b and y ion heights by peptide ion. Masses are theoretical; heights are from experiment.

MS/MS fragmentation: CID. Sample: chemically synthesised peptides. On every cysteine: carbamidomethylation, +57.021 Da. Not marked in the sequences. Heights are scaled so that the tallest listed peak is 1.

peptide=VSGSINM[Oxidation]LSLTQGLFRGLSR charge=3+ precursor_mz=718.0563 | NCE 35
331.161 <0.02> b4
368.217 <0.01> y6++
432.257 <0.02> y4
444.245 <0.05> b5
453.269 <0.05> y8++
517.299 <0.03> y9++
558.288 <0.02> b6
567.823 <0.10> y10++
588.358 <0.02> y5
624.365 <0.11> y11++
667.881 <0.17> y12++
705.324 <0.01> b7
724.423 <0.08> y13++
797.940 <0.19> y14++
818.408 <0.02> b8
854.962 <1.00> y15++
860.956 <0.02> b16++
905.532 <0.01> y8
911.504 <0.29> y16++
946.009 <0.02> b18++
955.020 <0.18> y17++
983.531 <0.98> y18++
989.525 <0.01> b19++
1018.524 <0.11> b10
1027.047 <0.36> y19++
1033.590 <0.06> y9

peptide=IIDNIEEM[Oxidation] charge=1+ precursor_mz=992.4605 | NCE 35
295.096 <0.04> y2
342.202 <0.03> b3
424.138 <0.15> y3
456.245 <0.46> b4
537.222 <0.19> y4
569.329 <0.79> b5
651.265 <0.20> y5
698.372 <0.66> b6
766.292 <0.31> y6
827.415 <1.00> b7
879.376 <0.04> y7

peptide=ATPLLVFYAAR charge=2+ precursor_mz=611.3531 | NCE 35
246.156 <0.04> y2
317.193 <0.03> y3
383.229 <0.02> b4
480.257 <0.07> y4
496.313 <0.07> b5
525.311 <1.00> y9++
575.835 <0.02> y10++
595.381 <0.08> b6
627.325 <0.09> y5
726.393 <0.12> y6
742.450 <0.05> b7
839.477 <0.04> y7
905.513 <0.03> b8
976.550 <0.06> b9
1047.587 <0.02> b10
1049.614 <0.05> y9

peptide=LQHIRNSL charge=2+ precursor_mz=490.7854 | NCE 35
242.150 <0.14> b2
333.177 <0.01> y3
370.214 <1.00> y6++
379.209 <0.18> b3
381.722 <0.05> b6++
425.238 <0.42> b7++
434.243 <0.09> y7++
602.362 <0.25> y5
648.394 <0.04> b5
739.421 <0.65> y6
762.437 <0.01> b6

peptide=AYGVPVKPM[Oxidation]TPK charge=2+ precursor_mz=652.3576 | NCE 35
235.108 <0.07> b2
292.129 <0.17> b3
345.213 <0.02> y3
391.198 <0.09> b4
457.262 <0.32> y8++
506.797 <0.02> y9++
535.307 <0.08> y10++
587.319 <0.02> b6
589.301 <0.10> y5
616.839 <0.05> y11++
717.396 <0.05> y6
816.465 <0.03> y7
913.518 <1.00> y8
1060.550 <0.03> b10
1069.607 <0.02> y10

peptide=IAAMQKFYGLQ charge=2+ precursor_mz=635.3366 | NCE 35
185.128 <0.03> b2
256.166 <0.10> b3
260.160 <0.05> y2
317.182 <0.04> y3
387.206 <0.07> b4
442.237 <0.01> y7++
480.245 <0.10> y4
505.760 <0.09> b9++
507.758 <0.02> y8++
515.265 <0.17> b5
543.276 <0.12> y9++
562.302 <0.32> b10++
578.795 <0.03> y10++
627.314 <1.00> y5
643.360 <0.05> b6
755.409 <0.16> y6
790.428 <0.16> b7
883.467 <0.16> y7
953.491 <0.27> b8
1010.513 <0.12> b9
1014.508 <0.07> y8
1085.545 <0.12> y9
1123.597 <0.38> b10